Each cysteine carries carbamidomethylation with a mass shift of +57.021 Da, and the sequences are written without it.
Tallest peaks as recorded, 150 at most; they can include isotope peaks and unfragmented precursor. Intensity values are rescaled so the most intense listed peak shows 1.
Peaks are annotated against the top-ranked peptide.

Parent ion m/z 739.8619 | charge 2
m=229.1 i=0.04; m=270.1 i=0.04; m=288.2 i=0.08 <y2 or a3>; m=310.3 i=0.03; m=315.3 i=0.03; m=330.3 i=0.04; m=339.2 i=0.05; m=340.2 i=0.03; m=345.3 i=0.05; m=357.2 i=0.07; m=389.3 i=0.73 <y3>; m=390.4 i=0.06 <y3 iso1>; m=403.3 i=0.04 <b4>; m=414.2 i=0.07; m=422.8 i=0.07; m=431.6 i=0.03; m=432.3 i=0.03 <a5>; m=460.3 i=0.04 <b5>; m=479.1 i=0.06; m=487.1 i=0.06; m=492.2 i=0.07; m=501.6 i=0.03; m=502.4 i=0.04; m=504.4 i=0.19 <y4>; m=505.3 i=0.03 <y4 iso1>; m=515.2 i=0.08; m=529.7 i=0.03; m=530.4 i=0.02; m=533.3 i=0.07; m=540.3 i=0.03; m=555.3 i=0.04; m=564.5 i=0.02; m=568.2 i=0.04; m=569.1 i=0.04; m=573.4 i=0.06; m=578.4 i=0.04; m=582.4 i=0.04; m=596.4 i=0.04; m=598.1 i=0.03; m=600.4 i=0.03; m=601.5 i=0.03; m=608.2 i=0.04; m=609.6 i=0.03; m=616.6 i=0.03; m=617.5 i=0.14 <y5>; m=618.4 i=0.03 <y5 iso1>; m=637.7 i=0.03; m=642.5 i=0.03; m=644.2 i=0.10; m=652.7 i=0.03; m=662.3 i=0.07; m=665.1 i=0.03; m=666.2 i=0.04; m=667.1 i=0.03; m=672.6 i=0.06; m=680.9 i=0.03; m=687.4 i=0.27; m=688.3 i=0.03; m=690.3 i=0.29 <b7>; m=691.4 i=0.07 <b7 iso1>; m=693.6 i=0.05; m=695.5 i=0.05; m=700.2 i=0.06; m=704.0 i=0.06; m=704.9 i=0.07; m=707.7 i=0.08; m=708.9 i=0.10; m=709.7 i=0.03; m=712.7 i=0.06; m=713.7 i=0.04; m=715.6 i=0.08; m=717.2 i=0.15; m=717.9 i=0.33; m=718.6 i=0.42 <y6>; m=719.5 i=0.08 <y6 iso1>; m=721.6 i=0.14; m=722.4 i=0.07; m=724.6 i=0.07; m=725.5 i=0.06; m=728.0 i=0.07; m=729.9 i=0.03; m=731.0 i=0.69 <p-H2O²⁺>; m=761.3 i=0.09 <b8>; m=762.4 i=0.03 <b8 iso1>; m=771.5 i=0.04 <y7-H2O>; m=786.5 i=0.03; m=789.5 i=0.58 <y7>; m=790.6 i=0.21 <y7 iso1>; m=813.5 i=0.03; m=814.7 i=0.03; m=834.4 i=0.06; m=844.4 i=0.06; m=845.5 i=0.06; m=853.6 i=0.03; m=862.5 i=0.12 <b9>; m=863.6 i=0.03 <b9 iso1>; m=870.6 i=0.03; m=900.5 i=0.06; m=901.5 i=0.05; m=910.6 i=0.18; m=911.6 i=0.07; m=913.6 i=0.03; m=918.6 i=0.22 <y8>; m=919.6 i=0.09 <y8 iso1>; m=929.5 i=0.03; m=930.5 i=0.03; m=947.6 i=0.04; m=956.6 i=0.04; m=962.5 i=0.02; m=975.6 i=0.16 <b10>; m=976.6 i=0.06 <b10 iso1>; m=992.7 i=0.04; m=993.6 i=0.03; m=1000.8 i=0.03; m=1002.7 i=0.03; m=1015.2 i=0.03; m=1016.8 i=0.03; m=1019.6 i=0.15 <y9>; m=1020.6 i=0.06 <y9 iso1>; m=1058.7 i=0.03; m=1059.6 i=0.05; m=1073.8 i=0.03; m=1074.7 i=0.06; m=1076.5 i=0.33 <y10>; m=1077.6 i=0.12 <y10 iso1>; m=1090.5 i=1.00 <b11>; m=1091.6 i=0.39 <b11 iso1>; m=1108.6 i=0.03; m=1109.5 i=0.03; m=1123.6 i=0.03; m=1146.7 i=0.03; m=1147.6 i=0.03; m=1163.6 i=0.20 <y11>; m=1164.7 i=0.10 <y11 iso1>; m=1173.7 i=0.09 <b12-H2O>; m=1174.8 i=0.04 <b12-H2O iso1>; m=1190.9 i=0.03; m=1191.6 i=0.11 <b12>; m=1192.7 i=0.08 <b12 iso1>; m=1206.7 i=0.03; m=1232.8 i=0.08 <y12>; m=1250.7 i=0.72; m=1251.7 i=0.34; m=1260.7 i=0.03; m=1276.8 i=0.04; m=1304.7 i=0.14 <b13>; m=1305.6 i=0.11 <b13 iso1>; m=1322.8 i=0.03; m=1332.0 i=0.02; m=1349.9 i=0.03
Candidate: M(ox)VS(-h2o)SGTEATLDTLR
Reliability: 55%
Precursor neutral mass: 1477.709 Da

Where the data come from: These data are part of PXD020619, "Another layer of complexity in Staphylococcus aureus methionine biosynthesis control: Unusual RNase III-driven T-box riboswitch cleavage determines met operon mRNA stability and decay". Sample organism: Staphylococcus aureus subsp. aureus str. Newman. The sample: strain: Newman; material: cells; medium: chemically defined medium without methionine; treatment: methionine addition after methionine deprivation; dose: 10 mM methionine; time: 60 min after methionine addition; method: Orbitrap Elite, label-free. The digestion used trypsin. Fragmentation mode: CID. The fragment scans are low resolution (about ±0.5 m/z).